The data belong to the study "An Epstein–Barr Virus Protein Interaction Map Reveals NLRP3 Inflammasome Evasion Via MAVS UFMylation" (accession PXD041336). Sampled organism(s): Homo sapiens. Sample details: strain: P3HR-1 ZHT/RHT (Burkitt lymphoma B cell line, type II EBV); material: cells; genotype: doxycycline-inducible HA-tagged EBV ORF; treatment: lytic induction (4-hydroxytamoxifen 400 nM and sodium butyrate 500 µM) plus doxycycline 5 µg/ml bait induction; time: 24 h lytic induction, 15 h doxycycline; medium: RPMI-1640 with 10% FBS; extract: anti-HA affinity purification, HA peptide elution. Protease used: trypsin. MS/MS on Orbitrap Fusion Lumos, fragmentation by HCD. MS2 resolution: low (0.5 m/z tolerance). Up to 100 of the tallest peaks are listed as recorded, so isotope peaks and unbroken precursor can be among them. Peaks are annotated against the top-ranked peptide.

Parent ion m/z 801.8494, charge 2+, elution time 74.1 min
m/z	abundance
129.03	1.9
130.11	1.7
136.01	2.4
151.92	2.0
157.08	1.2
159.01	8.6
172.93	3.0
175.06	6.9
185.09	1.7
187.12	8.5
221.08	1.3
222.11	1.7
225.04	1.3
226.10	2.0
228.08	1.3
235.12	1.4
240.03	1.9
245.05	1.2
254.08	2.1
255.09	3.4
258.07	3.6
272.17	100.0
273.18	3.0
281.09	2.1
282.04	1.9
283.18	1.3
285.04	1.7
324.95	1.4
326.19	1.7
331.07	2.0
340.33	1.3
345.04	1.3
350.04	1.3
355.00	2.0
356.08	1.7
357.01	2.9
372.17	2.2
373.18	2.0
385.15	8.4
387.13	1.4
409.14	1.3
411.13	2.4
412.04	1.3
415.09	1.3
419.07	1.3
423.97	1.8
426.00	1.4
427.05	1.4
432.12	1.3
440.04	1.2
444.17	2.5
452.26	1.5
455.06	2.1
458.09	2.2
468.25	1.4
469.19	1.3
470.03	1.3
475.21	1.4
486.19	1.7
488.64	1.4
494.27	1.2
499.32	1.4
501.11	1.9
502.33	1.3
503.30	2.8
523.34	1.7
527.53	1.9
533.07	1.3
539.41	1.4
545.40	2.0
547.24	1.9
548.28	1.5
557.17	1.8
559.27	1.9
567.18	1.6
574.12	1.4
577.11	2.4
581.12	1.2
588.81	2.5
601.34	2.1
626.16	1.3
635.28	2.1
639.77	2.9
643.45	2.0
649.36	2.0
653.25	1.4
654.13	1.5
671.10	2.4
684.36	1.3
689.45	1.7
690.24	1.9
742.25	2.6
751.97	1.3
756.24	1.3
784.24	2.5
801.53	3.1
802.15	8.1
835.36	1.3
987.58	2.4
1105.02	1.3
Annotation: 175.06 y1, 272.17 y2 or b2
Peptide candidates:
#1 RDTEDQEDQVDPR | 0.85
Modified residues: none
Molecular formula: C62H99N21O29
Theoretical neutral mass: 1601.6918 Da
Precursor mass error: -4.7 ppm
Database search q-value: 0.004
Protein match: Vitamin K-dependent protein C (PROC, P04070)
Protein positions: 199-211
Taxon: Homo sapiens
Measured neutral mass: 1601.684 Da
Residues whose order the peaks leave open: R1-P12